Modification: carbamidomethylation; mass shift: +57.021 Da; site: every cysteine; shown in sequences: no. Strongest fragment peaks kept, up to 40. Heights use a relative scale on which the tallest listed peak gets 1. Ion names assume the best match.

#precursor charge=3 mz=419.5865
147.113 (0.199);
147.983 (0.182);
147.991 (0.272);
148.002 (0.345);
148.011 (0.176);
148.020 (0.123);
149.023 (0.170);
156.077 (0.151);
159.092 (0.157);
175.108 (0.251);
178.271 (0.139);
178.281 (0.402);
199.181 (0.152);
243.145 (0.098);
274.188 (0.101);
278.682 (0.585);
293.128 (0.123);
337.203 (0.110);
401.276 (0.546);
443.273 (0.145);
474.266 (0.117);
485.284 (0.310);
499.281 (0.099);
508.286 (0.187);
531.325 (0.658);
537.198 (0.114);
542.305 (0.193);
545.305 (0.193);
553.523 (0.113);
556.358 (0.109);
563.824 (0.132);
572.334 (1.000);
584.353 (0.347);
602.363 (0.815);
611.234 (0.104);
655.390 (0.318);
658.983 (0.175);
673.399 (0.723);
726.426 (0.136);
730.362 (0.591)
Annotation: 147.113 -> y1 | 531.325 -> y4 | 602.363 -> y5 | 673.399 -> y6 | 337.203 -> y6 2+ | 572.334 -> y10 2+ | 485.284 -> b4 | 243.145 -> b4 2+ | 584.353 -> b5 | 655.390 -> b6 | 726.426 -> b7 | 563.824 -> y10-NH3 2+ | 556.358 -> a5
Suggested sequence: INRTVAAEVRK
Estimated confidence: high
Other candidates: none
Mods: none
Mass error: +1.3 ppm
Explained intensity: 46%
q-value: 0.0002
Measured neutral mass: 1255.738 Da
Stretches of unproven order: N2-T4, E8-R10

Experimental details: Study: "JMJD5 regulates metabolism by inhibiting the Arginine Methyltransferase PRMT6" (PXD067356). The study covers Homo sapiens and Mus musculus. Recorded for this sample: genotype: JMJD5 wild type. The protease here was trypsin. Acquisition: HCD on Orbitrap Fusion Lumos.